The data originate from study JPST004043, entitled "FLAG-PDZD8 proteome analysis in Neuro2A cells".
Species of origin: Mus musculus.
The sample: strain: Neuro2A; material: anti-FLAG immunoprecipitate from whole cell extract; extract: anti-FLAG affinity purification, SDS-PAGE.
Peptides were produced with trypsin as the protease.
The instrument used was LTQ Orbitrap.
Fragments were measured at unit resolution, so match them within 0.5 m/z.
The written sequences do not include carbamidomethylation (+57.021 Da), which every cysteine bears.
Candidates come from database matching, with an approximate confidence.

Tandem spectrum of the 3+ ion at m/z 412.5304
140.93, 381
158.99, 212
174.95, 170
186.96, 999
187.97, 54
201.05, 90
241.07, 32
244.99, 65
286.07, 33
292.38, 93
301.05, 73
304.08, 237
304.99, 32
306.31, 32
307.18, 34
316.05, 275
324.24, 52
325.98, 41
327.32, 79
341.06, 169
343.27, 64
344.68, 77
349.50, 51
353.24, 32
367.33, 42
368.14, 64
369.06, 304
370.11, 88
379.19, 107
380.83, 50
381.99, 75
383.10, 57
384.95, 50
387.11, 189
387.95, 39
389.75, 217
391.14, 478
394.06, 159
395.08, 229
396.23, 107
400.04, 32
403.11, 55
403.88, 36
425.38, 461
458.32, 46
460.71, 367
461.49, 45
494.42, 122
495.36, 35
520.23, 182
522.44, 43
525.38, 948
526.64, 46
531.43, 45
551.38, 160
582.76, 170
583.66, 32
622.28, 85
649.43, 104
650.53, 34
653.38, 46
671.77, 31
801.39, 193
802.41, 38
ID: ADEAARAGDGFR [0.99]
Mods: none | Calculated monoisotopic mass: 1234.5691 Da | Matched intensity: 59% | Cleavages seen: 10 of 11 | Source protein: PDZ domain-containing protein 8 (Pdzd8, B9EJ80) | Observed mass: 1234.569 Da
Assigned peaks: 158.99 [a2] | 174.95 [y1] | 186.96 [b2] | 304.08 [y2-H2O] | 316.05 [b3] | 343.27 [b7(2+)] | 369.06 [b4-H2O] | 370.11 [b4-H2O M+1] | 379.19 [y3] | 387.11 [b4] | 387.95 [b4 M+1] | 389.75 [y7(2+)] | 425.38 [y8(2+)] | 460.71 [y9(2+)] | 494.42 [y4] | 495.36 [y4 M+1] | 525.38 [y10(2+)] | 531.43 [b11(2+)] | 551.38 [y5] | 582.76 [y11(2+)] | 622.28 [y6]